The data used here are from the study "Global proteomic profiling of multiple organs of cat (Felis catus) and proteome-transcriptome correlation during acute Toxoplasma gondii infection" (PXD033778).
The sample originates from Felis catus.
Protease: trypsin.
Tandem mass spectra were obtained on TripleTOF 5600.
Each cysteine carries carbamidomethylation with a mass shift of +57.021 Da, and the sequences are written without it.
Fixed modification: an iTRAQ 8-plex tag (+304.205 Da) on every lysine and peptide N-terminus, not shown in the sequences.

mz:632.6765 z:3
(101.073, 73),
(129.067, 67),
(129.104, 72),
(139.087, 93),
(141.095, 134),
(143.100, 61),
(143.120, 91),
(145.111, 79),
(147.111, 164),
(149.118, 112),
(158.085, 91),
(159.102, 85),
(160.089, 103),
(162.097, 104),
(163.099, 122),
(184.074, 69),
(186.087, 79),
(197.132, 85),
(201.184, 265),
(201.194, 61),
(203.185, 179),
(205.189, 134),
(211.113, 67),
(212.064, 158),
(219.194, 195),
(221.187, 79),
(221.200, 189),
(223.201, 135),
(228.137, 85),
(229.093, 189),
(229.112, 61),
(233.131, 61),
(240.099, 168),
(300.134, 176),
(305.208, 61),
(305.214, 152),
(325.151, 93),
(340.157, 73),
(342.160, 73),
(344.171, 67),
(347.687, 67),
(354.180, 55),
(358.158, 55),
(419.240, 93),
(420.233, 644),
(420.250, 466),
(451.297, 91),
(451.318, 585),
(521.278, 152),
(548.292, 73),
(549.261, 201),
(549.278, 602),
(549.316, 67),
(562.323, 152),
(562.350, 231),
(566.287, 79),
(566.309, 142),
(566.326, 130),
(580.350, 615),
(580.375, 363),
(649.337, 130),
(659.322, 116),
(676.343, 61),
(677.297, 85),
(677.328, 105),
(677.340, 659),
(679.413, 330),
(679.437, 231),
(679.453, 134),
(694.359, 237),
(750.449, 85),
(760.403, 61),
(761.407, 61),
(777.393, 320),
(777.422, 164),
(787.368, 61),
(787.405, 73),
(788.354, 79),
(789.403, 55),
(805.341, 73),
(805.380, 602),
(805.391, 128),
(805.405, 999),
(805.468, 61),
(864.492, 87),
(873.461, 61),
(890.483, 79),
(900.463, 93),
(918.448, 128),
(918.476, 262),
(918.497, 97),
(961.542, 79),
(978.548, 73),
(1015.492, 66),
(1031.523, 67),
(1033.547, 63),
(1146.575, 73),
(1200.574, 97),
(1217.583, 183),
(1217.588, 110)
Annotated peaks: 451.318 -> y1 +K, 580.350 -> y2 +E, 679.437 -> y3 +V, 978.548 -> y6 +NNA, 420.233 -> b1 +D, 549.278 -> b2 +E, 677.340 -> b3 +Q, 805.405 -> b4 +Q, 918.476 -> b5 +I, 1146.575 -> b7 +NN, 1217.588 -> b8 +A, 562.350 -> y2-H2O, 961.542 -> y6-NH3, 659.322 -> b3-H2O, 900.463 -> b5-H2O, 1015.492 -> b6-NH3, 1200.574 -> b8-NH3, 521.278 -> a2, 649.337 -> a3, 890.483 -> a5, 305.214 -> cleaved tag
Sequences that fit: {"DEQQINNAVEK": "99%"}
Molecular formula: C66[13C]14H134N22[15N]2O28
Monoisotopic mass: 1895.0210 Da
Mass error: -7.0 ppm
Matched intensity: 38%
Cleavages seen: 9 of 10
Species: Felis catus